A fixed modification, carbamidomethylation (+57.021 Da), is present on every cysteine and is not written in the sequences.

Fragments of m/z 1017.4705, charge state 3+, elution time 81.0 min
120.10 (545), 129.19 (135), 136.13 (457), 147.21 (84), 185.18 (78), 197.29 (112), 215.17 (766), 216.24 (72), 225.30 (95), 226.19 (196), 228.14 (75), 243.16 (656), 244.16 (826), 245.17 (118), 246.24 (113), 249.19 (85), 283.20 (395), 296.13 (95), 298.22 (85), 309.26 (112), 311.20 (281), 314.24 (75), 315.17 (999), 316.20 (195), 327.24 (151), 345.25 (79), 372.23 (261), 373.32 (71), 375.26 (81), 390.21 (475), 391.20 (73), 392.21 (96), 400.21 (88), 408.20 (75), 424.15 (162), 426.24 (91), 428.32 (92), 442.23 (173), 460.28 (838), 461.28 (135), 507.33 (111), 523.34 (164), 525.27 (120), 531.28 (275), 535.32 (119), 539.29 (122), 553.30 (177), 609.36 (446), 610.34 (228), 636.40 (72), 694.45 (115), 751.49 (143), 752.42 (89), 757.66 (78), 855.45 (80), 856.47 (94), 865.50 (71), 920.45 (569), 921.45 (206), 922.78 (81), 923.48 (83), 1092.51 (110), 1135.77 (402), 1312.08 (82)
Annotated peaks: {"y1 +K": 147.21, "y4 +PSE": 460.28, "y5 +A": 531.28, "y6 +Y": 694.45, "y8 +PE": 920.45, "y10 +GD": 1092.51, "y16²⁺": 922.78, "y20²⁺": 1135.77, "y20³⁺": 757.66, "b2 +EI": 243.16, "b3 +F": 390.21, "b4 +Y": 553.30, "y1-H2O": 129.19, "y3-H2O": 345.25, "y4-H2O": 442.23, "b3-H2O": 372.23, "b4-H2O": 535.32, "a2": 215.17, "a4": 525.27, "imm F": 120.10, "imm Y": 136.13, "b3-H2O M+1": 373.32, "b3 M+1": 391.20, "y4 M+1": 461.28, "y8 M+1": 921.45}
Hits:
  EIFYIDPQTVGYW[Dioxidation]EGKGDPEYAPSEK | 35%
Measured neutral mass: 3049.390 Da

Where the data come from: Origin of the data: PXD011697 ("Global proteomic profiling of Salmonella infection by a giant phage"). The sample under study is from Salmonella phage SPN3US. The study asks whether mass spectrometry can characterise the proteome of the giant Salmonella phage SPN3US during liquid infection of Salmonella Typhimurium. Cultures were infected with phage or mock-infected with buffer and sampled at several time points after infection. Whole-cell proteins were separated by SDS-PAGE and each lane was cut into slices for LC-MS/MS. Recorded for this sample: material: cells; medium: M9CA medium with glucose. The proteins underwent trypsin digestion. Note that the instrument was Orbitrap Fusion Lumos. Fragment masses are of low resolution, good to about 0.5 m/z.